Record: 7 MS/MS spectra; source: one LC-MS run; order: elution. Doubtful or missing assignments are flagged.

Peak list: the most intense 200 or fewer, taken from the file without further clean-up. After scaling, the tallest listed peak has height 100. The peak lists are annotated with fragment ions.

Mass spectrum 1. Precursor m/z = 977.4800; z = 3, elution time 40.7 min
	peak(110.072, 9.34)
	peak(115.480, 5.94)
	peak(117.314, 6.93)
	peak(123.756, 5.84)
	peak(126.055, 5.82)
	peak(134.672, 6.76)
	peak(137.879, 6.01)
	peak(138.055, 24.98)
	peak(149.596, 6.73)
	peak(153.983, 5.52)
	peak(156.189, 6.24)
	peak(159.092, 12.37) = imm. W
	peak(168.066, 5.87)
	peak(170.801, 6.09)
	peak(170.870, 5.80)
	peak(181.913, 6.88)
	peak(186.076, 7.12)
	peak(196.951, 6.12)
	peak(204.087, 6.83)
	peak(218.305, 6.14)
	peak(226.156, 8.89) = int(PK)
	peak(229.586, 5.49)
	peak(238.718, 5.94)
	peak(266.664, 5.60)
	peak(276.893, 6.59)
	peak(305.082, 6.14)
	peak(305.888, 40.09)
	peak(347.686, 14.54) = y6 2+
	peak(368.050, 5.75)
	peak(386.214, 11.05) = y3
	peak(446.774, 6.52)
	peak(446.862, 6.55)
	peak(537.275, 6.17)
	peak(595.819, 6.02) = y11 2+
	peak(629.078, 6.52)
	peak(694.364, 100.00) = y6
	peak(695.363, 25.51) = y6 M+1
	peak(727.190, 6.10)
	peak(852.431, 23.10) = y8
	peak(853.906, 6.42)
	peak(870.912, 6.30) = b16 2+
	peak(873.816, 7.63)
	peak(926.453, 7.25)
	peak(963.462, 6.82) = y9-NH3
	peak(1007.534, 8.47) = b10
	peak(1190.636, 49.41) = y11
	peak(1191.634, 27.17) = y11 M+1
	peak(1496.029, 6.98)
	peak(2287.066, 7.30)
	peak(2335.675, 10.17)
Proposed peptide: ANGNPKPTVQWM(+15.99)VN(+0.98)GEPLQSAPPNPNR
Match confidence: about even, 55%
Next best: another sequence or form [about even, 45%]

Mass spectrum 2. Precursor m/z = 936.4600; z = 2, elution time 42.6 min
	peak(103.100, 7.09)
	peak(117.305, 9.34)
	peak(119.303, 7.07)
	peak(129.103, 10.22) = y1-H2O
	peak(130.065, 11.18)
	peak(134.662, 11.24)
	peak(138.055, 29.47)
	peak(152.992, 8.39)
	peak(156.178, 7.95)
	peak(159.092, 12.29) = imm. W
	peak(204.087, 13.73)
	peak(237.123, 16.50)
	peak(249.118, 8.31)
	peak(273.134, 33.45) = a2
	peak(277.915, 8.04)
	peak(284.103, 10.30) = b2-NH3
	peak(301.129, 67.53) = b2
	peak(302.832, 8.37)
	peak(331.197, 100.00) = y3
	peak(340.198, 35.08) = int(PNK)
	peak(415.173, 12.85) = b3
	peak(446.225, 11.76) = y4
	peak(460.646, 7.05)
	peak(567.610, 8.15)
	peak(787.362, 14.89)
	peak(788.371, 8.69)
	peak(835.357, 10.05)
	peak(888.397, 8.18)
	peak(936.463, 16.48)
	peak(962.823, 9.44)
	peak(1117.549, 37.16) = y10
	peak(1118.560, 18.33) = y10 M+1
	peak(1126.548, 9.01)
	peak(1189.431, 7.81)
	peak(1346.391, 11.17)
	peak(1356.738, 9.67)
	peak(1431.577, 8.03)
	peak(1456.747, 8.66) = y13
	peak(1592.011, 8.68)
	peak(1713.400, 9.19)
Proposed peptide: NWNPNKPFDQALDPSK as its M+1 isotope
Match confidence: highly likely, 90%

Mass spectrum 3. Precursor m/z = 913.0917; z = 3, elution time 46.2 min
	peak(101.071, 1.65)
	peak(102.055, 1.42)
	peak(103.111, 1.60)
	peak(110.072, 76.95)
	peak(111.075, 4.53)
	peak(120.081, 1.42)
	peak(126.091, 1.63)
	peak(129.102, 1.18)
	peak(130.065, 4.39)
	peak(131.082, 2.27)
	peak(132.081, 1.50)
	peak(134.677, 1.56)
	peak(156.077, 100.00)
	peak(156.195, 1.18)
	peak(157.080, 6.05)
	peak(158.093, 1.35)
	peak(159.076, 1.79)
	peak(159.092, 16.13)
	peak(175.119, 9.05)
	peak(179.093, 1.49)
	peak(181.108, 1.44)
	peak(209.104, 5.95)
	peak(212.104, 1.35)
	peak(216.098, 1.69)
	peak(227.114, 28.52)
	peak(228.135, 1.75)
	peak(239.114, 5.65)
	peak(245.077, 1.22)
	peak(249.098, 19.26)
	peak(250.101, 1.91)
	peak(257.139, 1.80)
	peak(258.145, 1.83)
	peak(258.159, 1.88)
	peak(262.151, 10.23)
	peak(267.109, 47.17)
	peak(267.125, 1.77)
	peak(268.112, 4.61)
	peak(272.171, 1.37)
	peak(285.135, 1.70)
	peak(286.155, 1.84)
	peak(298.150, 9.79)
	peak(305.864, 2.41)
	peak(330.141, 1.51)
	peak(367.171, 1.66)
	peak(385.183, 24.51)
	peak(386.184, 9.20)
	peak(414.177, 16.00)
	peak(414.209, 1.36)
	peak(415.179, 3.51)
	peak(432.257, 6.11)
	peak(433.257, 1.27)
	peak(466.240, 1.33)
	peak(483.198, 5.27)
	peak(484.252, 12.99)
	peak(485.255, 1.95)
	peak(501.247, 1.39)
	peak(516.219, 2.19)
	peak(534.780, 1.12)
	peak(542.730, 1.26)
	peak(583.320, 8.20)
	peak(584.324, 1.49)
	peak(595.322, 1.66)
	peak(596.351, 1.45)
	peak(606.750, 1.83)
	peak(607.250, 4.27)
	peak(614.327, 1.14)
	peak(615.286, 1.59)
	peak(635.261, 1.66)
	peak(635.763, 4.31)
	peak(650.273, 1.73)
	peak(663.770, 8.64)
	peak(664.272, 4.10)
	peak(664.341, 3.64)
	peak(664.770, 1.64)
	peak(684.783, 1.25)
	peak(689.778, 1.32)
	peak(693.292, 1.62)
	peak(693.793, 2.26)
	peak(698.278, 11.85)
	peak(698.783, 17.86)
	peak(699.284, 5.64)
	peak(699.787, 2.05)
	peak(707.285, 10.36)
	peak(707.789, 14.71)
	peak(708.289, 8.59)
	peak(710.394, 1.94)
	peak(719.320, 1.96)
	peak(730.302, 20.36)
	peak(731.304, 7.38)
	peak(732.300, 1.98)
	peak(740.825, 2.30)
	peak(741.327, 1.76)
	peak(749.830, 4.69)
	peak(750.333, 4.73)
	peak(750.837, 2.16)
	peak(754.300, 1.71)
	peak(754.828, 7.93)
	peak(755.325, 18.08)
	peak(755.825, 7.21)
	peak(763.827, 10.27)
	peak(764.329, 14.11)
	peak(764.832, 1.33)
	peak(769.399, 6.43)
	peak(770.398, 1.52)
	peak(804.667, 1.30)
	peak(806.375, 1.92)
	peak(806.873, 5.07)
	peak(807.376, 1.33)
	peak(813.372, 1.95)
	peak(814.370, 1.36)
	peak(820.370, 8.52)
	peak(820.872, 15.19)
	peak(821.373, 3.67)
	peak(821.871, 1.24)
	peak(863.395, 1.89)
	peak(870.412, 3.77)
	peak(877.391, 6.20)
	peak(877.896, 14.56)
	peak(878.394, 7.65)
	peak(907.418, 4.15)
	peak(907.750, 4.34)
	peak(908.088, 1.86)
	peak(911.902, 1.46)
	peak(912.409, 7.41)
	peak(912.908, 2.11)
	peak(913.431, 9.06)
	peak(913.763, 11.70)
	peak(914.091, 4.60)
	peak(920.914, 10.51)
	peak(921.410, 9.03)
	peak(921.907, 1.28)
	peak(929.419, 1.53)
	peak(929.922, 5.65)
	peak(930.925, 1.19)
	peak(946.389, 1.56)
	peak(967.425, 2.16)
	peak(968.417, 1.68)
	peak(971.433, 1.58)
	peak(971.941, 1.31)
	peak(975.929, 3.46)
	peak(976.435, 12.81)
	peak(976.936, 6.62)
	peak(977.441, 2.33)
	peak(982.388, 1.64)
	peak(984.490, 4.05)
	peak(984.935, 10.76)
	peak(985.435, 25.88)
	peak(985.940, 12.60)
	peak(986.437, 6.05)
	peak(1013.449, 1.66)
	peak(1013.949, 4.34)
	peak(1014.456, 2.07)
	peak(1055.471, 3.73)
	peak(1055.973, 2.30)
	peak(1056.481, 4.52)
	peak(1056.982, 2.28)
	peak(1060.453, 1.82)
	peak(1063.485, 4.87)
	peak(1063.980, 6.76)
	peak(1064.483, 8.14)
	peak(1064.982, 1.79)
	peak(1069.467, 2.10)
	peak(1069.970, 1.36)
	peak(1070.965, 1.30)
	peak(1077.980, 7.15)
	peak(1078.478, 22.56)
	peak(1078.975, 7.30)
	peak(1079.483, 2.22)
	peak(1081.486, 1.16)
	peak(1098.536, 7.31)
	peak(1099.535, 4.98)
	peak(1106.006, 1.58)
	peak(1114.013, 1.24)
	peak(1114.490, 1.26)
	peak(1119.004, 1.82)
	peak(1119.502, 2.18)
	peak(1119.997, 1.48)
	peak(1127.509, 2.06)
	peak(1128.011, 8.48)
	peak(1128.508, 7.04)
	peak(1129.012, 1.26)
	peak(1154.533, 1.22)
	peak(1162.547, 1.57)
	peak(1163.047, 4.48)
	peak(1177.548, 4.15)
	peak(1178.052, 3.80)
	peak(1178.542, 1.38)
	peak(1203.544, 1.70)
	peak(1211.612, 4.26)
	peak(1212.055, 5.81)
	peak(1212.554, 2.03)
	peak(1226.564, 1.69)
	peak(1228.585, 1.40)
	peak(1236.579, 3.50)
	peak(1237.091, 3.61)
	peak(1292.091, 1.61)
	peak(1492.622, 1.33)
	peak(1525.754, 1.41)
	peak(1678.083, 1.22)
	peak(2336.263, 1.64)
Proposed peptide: not identified

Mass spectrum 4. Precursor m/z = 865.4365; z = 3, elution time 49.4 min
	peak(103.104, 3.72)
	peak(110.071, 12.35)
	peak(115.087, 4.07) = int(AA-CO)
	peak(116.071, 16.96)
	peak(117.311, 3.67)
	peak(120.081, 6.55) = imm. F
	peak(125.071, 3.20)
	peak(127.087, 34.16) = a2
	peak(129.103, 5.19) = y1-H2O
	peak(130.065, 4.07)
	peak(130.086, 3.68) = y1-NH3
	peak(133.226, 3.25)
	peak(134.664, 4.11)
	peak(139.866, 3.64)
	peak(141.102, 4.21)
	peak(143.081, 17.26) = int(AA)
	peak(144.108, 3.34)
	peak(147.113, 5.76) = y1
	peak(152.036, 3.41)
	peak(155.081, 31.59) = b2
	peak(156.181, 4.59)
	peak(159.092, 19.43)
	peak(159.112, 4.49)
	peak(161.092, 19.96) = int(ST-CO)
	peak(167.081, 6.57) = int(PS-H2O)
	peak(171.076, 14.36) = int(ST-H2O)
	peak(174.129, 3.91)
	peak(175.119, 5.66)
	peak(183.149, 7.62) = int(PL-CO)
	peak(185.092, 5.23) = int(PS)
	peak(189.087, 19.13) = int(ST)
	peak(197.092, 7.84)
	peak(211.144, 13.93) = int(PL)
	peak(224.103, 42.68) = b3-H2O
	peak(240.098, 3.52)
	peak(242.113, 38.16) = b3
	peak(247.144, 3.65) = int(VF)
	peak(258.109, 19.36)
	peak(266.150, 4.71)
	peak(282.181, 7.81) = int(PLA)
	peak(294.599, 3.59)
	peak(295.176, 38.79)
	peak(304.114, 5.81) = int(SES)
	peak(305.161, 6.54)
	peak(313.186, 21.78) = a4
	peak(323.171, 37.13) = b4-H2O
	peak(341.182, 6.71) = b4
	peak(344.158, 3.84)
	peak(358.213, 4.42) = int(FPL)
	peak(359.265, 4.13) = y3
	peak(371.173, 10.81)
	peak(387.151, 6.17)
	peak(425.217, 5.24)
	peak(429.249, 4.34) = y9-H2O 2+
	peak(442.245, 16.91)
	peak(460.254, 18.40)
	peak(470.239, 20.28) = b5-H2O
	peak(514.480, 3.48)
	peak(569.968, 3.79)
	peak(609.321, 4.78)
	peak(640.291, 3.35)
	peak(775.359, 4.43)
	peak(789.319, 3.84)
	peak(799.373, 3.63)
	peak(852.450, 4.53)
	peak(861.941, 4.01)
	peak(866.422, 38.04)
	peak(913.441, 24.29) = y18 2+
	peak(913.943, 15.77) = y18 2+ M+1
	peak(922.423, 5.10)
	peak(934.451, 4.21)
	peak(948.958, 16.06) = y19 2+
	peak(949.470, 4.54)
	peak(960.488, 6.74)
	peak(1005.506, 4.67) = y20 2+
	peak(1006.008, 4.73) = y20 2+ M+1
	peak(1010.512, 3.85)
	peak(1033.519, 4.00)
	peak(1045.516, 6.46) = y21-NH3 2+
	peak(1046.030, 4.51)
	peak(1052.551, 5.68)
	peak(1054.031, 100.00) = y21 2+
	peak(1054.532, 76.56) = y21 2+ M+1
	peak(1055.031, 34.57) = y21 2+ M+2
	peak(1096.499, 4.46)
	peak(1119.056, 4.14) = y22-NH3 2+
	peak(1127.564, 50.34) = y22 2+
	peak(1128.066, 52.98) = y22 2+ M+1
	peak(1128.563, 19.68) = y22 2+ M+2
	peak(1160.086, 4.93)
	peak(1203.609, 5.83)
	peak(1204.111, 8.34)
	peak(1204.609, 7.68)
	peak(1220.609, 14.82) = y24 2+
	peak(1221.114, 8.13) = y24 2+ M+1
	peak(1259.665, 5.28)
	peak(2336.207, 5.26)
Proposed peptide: GPSVFPLAP[+15.9949]CSRSTSESTAALGCLVK
Match confidence: less likely, 30%
Next best: another sequence or form [more likely than not, 70%]

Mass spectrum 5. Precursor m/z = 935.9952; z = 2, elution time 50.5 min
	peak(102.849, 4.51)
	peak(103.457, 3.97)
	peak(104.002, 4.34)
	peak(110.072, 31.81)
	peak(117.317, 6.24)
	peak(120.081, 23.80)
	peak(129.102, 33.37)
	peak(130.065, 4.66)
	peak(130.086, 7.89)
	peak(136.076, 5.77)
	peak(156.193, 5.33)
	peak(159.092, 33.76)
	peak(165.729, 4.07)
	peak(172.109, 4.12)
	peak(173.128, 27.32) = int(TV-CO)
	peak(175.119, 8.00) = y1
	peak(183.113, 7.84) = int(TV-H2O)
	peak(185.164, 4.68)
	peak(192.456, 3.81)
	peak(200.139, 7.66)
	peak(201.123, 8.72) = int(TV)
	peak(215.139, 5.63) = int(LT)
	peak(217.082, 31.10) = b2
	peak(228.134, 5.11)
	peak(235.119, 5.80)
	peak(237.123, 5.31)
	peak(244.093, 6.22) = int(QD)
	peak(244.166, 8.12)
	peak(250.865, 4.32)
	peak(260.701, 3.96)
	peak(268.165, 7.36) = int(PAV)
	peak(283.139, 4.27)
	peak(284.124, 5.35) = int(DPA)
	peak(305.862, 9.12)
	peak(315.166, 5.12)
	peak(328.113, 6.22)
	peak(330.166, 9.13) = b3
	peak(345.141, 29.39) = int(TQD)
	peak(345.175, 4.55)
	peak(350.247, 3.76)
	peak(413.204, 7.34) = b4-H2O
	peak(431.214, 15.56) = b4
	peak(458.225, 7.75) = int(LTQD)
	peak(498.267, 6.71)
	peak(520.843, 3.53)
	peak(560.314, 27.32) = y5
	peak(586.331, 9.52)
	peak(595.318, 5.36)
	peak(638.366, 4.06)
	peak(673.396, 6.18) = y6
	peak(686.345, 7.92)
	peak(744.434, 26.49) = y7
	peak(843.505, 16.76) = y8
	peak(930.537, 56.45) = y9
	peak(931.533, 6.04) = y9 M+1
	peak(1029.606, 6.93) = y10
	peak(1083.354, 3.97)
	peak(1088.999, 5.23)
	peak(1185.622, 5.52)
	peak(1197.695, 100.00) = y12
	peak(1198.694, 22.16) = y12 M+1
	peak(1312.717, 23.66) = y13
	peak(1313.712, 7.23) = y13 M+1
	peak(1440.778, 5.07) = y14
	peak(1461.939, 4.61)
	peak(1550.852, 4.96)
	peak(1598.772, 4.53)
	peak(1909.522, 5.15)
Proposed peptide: SELTQDPAVSVALGQTVR
Match confidence: almost certain, 99%

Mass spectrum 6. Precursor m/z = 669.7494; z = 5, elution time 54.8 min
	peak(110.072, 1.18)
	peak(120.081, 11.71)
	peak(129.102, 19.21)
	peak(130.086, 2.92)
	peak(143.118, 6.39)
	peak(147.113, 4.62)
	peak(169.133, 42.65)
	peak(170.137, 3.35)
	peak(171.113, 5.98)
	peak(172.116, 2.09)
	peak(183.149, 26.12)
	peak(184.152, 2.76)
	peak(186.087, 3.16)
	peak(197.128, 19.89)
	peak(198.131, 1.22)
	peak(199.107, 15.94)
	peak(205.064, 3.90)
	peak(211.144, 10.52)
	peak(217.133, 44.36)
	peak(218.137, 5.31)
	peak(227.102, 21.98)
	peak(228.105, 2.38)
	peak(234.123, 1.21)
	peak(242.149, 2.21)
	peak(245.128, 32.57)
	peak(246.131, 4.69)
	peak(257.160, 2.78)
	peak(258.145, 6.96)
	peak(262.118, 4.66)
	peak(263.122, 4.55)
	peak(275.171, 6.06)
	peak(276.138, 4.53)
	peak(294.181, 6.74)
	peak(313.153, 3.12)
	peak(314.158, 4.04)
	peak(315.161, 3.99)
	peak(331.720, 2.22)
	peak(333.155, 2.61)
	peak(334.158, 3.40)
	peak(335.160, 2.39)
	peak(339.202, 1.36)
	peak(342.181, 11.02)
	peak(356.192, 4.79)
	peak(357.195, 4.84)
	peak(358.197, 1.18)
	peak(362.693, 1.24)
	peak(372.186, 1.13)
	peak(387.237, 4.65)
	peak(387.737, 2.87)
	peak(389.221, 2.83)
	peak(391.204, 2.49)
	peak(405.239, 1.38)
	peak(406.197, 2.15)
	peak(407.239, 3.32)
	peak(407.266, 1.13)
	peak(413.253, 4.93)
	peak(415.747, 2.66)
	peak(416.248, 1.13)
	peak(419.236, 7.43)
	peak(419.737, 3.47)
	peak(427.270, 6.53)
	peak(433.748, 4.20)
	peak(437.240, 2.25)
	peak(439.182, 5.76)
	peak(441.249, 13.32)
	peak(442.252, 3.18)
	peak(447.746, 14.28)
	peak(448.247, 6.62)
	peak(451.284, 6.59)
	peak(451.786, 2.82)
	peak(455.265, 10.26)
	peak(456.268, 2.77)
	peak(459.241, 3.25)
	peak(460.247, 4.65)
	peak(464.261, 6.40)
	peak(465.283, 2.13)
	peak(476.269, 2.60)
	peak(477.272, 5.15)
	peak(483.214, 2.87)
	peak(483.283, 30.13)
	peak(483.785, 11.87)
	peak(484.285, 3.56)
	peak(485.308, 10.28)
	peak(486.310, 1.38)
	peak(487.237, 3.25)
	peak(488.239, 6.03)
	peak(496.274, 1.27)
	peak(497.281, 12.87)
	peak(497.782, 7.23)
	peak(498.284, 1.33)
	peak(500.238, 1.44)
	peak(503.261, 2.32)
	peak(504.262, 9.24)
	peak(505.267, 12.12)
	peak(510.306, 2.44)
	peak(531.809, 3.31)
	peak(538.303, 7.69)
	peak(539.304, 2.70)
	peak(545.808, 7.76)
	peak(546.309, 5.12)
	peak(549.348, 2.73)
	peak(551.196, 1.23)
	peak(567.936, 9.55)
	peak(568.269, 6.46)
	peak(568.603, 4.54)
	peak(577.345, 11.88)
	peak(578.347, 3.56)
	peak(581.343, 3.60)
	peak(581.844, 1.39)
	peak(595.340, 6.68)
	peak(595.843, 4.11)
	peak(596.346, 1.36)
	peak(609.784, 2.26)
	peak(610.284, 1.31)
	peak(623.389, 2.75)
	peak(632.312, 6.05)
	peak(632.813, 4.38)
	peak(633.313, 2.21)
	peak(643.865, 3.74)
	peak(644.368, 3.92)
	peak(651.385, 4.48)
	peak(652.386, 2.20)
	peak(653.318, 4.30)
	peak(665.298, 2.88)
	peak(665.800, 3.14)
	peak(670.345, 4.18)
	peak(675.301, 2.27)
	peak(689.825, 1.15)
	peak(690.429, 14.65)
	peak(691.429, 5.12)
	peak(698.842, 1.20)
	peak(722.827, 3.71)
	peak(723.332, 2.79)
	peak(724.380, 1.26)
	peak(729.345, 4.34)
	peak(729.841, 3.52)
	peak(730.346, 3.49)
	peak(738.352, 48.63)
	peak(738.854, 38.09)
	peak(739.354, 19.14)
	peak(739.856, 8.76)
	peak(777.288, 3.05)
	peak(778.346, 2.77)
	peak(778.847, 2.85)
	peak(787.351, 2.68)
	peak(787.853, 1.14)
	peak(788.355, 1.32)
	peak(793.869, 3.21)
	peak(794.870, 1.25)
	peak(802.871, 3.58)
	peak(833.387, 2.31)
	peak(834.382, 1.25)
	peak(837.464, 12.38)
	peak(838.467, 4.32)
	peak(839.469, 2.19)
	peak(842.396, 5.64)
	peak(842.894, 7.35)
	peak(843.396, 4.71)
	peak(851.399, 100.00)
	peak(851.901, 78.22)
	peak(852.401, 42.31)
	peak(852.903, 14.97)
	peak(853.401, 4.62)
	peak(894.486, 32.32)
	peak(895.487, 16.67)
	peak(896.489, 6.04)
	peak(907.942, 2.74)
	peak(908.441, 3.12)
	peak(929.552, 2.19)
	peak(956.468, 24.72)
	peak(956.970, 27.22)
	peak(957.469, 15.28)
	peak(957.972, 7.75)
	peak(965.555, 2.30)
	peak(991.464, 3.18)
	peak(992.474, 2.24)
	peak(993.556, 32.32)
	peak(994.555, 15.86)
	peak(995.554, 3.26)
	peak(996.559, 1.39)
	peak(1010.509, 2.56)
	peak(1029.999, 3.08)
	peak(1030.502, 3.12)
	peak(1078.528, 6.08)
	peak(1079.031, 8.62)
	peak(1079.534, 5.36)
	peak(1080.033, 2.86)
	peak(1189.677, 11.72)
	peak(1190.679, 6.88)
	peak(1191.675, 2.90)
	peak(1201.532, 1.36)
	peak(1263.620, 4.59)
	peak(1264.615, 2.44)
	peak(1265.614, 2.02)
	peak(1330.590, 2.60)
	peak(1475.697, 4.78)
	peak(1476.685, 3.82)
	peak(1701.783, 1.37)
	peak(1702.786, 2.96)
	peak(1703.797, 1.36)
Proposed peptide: none found

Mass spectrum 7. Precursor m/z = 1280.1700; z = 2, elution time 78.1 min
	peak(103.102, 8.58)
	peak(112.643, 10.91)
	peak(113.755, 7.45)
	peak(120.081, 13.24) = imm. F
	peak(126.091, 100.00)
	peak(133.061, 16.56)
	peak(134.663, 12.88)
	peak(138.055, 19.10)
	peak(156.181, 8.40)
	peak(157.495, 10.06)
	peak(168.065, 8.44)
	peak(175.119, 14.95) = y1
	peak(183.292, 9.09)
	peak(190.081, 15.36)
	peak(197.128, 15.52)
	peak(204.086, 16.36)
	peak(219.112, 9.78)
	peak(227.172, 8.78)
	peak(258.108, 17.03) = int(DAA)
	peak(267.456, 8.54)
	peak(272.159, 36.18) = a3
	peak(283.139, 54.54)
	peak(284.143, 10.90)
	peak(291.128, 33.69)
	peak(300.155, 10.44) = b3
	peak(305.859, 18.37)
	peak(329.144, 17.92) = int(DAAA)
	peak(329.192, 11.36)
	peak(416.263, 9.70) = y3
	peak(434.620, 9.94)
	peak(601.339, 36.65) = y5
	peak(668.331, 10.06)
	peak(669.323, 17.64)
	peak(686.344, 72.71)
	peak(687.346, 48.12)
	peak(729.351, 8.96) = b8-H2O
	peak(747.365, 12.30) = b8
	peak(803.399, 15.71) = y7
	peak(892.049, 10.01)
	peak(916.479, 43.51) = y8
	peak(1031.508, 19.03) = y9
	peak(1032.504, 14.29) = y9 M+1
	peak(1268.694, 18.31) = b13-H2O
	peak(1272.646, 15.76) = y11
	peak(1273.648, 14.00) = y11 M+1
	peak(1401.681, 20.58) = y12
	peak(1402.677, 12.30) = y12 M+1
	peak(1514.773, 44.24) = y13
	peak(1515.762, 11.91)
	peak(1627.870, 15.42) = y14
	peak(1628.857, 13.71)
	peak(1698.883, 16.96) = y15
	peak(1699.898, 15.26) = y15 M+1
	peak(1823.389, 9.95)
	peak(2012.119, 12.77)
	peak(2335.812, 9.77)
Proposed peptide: IDAAAFTGLALLEQLDLSDNAQLR as its M+1 isotope
Match confidence: almost certain, 99%

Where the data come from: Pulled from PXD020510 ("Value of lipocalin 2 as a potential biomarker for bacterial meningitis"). The sample analysed here came from Homo sapiens. Sample details: material: cerebrospinal fluid. The peptides come from proteins digested with trypsin. The experiment used Q Exactive HF as its mass spectrometer.